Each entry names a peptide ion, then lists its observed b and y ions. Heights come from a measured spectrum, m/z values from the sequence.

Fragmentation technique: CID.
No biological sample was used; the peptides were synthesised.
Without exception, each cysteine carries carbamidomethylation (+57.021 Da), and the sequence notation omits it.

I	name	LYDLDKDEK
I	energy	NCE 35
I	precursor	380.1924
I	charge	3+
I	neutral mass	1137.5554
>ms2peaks
147.113	20 = y1
196.095	1 = y3^2
260.142	46 = y4^2
276.155	406 = y2
277.155	203 = b2
317.656	10 = y5^2
374.198	1 = y6^2
391.182	17 = y3
392.182	52 = b3
431.711	511 = y7^2
432.211	999 = b7^2
496.732	14 = b8^2
513.243	30 = y8^2
519.277	72 = y4
620.293	15 = b5
634.304	26 = y5
747.388	16 = y6
748.388	8 = b6
862.415	2 = y7
863.415	3 = b7

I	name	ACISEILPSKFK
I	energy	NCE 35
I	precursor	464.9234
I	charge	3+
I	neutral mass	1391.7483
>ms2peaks
147.113	5 = y1
232.075	207 = b2
255.158	3 = y4^2
303.684	249 = y5^2
345.159	59 = b3
360.226	65 = y6^2
416.768	83 = y7^2
422.276	5 = y3
432.191	19 = b4
481.289	30 = y8^2
509.308	21 = y4
524.805	314 = y9^2
550.294	3 = b10^2
561.234	39 = b5
581.348	999 = y10^2
606.361	457 = y5
623.829	13 = b11^2
661.363	195 = y11^2
674.318	249 = b6
719.445	38 = y6
787.402	38 = b7
832.529	15 = y7
884.455	1 = b8
961.572	2 = y8
1048.604	2 = y9

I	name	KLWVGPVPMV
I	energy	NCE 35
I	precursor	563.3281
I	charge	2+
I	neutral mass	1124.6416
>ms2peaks
242.186	15 = b2
249.127	28 = y2
341.208	5 = b6^2
346.180	991 = y3
390.742	8 = b7^2
428.266	83 = b3
439.268	90 = b8^2
445.248	31 = y4
504.789	127 = b9^2
527.334	281 = b4
542.301	75 = y5
584.355	20 = b5
599.322	224 = y6
681.408	6 = b6
698.391	62 = y7
780.477	999 = b7
877.529	12 = b8
884.470	28 = y8
997.554	4 = y9
1008.570	69 = b9

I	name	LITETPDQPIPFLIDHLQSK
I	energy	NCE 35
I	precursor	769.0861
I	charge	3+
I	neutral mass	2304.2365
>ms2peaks
227.175	18 = b2
234.145	2 = y2
306.677	2 = y5^2
328.223	24 = b3
362.203	1 = y3
364.190	2 = y6^2
457.266	28 = b4
475.287	6 = y4
477.274	4 = y8^2
558.313	104 = b5
599.335	30 = y10^2
612.346	11 = y5
655.366	13 = b6
655.877	13 = y11^2
704.403	54 = y12^2
727.373	15 = y6
825.946	21 = y14^2
840.457	9 = y7
874.473	999 = y15^2
898.452	14 = b8
915.985	18 = b16^2
924.996	354 = y16^2
953.541	6 = y8
972.527	4 = b17^2
989.518	168 = y17^2
1036.557	6 = b18^2
1040.042	819 = y18^2
1080.073	3 = b19^2
1096.583	20 = y19^2
1100.610	3 = y9
1108.589	9 = b10
1197.663	56 = y10
1310.747	2 = y11
1352.710	1 = b12
1407.799	3 = y12
1535.858	5 = y13
1650.885	1 = y14

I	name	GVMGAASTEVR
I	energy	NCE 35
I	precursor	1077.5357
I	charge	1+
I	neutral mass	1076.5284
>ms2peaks
403.230	153 = y3
416.196	136 = b5
487.233	476 = b6
504.278	314 = y4
574.265	615 = b7
591.310	600 = y5
662.347	344 = y6
675.313	46 = b8
733.384	451 = y7
790.405	999 = y8
804.356	468 = b9
903.424	636 = b10
921.446	643 = y9
1020.514	90 = y10

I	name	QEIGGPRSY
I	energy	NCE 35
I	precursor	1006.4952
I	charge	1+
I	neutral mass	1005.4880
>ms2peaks
371.193	12 = b3
425.214	6 = y3
428.214	4 = b4
485.235	4 = b5
522.267	60 = y4
579.289	41 = y5
582.288	13 = b6
636.310	70 = y6
738.389	247 = b7
749.394	999 = y7
825.421	388 = b8
878.437	23 = y8